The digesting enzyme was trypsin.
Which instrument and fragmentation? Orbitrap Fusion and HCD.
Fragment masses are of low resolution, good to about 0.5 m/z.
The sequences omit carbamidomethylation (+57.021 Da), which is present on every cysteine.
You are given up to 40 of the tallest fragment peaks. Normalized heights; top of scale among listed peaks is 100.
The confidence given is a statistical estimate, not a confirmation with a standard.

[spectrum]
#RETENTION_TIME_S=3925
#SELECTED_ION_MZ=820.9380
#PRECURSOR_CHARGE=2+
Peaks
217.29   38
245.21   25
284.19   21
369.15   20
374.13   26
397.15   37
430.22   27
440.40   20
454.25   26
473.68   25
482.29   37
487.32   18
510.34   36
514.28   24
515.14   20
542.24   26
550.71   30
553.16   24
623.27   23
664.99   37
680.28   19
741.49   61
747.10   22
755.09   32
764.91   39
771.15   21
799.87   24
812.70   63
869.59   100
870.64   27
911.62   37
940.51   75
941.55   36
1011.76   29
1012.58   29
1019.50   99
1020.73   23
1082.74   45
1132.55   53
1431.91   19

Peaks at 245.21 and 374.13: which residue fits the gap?
Here the gap is 128.92, a match for glutamate (E) with its residue mass of 129.04.

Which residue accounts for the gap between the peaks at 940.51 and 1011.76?
The observed gap, 71.25, agrees with the residue mass of alanine (A), 71.04.

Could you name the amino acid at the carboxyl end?
Residue: lysine (K).

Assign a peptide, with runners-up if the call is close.
MLEANAAAGAPVDGLIK
Posterior probability: 99%

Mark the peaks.
217.29,a2
245.21,b2
374.13,b3
430.22,y4
542.24,b5-17
741.49,y7
869.59,y9
870.64,y9 isotope
940.51,y10
941.55,y10 isotope
1011.76,y11
1082.74,y12

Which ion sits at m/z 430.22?
The ion observed at m/z 430.22 is y4. It represents the last 4 residues (GLIK), charge 1+.

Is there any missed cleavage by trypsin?
No site was missed.

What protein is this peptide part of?
Co-chaperone YbbN (BK022_18670, A0A1S1P6F6), residues 1 to 17 (shared; other genes: 1).